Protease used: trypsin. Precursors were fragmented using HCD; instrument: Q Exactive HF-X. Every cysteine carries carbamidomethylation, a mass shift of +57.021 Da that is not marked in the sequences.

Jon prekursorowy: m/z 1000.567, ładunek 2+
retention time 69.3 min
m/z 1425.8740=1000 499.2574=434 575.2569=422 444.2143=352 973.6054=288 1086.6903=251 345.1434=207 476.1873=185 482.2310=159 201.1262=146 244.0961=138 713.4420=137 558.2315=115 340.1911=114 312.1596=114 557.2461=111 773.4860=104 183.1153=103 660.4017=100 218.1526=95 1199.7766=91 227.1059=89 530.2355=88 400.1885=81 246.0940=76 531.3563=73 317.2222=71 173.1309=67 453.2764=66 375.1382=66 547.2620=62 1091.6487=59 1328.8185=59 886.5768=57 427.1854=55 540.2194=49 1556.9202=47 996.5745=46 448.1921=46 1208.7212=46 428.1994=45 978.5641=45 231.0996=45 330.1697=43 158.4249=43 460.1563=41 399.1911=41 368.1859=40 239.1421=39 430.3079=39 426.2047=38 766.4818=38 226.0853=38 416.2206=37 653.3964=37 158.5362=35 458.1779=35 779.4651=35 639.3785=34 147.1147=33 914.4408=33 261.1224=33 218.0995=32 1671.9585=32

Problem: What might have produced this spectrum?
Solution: VTENMPEIISLIETLVAK
Chance of being right: 99%

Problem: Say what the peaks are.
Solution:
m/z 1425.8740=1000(y13+) 499.2574=434(?) 575.2569=422(b5+) 444.2143=352(b4+) 973.6054=288(y9+) 1086.6903=251(y10+) 345.1434=207(int(TEN)) 476.1873=185(int(TENM)) 482.2310=159(?) 201.1262=146(b2+) 244.0961=138(int(EN)) 713.4420=137(y13++) 558.2315=115(b5-NH3+) 340.1911=114(int(PEI)) 312.1596=114(b3-H2O+) 557.2461=111(b5-H2O+) 773.4860=104(y7+) 183.1153=103(b2-H2O+) 660.4017=100(y6+) 218.1526=95(y2+) 1199.7766=91(y11+) 227.1059=89(int(PE)) 530.2355=88(?) 400.1885=81(?) 246.0940=76(int(NM)) 531.3563=73(y5+) 317.2222=71(y3+) 173.1309=67(a2+) 453.2764=66(int(PEII)) 375.1382=66(int(ENM)) 547.2620=62(a5+) 1091.6487=59(?) 1328.8185=59(y12+) 886.5768=57(y8+) 427.1854=55(b4-NH3+) 540.2194=49(?) 1556.9202=47(y14+) 996.5745=46(?) 448.1921=46(?) 1208.7212=46(?) 428.1994=45(?) 978.5641=45(?) 231.0996=45(int(TE)) 330.1697=43(b3+) 158.4249=43(?) 460.1563=41(?) 399.1911=41(?) 368.1859=40(?) 239.1421=39(?) 430.3079=39(y4+) 426.2047=38(b4-H2O+) 766.4818=38(?) 226.0853=38(int(EN-H2O)) 416.2206=37(a4+) 653.3964=37(int(PEIISL)) 158.5362=35(?) 458.1779=35(?) 779.4651=35(?) 639.3785=34(?) 147.1147=33(y1+) 914.4408=33(b8+) 261.1224=33(?) 218.0995=32(int(NM-CO)) 1671.9585=32(?)

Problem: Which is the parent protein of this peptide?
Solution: Cysteine--tRNA ligase (cysS, A0A1D2LV38, Brochothrix thermosphacta), residues 115 to 132.

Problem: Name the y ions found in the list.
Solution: y1, y2, y3, y4, y5, y6, y7, y8, y9, y10, y11, y12, y13 and y14.